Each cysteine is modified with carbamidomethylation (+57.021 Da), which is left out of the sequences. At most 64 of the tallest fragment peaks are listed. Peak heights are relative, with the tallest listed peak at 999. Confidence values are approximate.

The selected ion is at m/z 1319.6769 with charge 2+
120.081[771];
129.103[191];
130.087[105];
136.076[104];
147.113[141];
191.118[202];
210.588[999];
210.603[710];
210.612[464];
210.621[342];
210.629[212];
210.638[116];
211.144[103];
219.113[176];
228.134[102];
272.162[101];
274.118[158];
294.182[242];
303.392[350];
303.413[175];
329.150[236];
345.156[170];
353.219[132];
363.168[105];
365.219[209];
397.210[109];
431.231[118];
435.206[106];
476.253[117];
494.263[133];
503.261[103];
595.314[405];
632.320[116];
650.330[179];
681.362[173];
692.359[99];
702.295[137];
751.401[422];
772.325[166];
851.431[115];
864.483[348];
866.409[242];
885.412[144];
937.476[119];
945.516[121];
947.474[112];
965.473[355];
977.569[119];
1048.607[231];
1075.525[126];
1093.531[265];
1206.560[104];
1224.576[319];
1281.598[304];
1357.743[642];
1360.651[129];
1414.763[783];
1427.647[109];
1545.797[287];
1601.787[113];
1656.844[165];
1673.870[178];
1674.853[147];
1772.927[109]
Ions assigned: 147.11 = y(1), 294.18 = y(2), 365.22 = y(3), 494.26 = y(4), 595.31 = y(5), 751.40 = y(7), 864.48 = y(8), 977.57 = y(9), 1048.61 = y(10), 1357.74 = y(13), 1414.76 = y(14), 1545.80 = y(15), 1673.87 = y(16), 1772.93 = y(17), 503.26 = b(4), 650.33 = b(5), 866.41 = b(7), 965.47 = b(8), 1093.53 = b(9), 1224.58 = b(10), 1281.60 = b(11), 129.10 = y(1)-H2O, 130.09 = y(1)-NH3, 476.25 = y(4)-H2O, 1656.84 = y(16)-NH3, 632.32 = b(5)-H2O, 947.47 = b(8)-H2O, 1075.53 = b(9)-H2O, 1206.56 = b(10)-H2O, 1360.65 = b(12)-H2O, 937.48 = a(8), 191.12 = internal-AF-CO, 219.11 = internal-AF, 228.13 = internal-VQ, 397.21 = internal-PDAI, 435.21 = internal-TWF, 120.08 = imm(F)
Suggested sequence: KSTWFSEVQMGPPDAILGVTEAFK, 99%
Modifications: none
Formula: C121H184N28O36S
Mass error: +9.2 ppm
Share of listed intensity explained: 60%
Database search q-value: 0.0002
Organism: Drosophila melanogaster
Neutral mass: 2637.339 Da
Cleavage: one end was not made by the enzyme

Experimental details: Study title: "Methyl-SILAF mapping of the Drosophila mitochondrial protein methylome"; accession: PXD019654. The sample was obtained from Drosophila melanogaster. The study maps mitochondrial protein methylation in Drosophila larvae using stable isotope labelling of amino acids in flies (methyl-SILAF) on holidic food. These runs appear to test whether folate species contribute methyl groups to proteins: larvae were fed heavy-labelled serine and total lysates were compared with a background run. The proteins were cleaved with trypsin. Precursor fragmentation: HCD.